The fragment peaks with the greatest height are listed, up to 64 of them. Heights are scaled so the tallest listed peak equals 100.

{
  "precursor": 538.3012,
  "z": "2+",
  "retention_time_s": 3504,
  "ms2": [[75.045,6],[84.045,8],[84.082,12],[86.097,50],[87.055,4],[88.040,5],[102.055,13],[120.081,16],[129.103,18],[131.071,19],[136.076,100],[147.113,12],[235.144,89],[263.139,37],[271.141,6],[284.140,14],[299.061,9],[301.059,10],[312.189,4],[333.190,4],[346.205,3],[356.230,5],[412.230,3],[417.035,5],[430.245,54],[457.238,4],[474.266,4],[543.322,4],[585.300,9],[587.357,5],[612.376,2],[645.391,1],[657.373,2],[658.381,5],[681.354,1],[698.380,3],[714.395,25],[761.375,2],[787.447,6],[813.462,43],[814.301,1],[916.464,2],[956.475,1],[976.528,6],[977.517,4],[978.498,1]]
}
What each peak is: y1 +K (147.113) | y2 +W (333.190) | y3 +P (430.245) | y5 +NL (657.373) | y6 +G (714.395) | y7 +V (813.462) | y8 +Y (976.528) | b2 +VY (263.139) | y1-H2O (129.103) | a2 (235.144) | internal VGN (271.141) | internal PW (284.140) | K-NH3 immonium (84.082) | L/I immonium (86.097) | N immonium (87.055) | Y immonium (136.076)
Call: VYVGNLPWK [99%]
Modified residues: none
Theoretical neutral mass: 1074.5862 Da
Precursor error: +1.5 ppm
Bond coverage: 7 of 8
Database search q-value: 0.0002
Observed mass: 1074.588 Da
Order not fixed by the main ion series: N5-L6

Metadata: The biological source of the sample is Plasmodium falciparum 3D7. Experimental condition: strain: 3D7. The digestion used trypsin. Instrument = Q Exactive HF-X; fragmentation = HCD.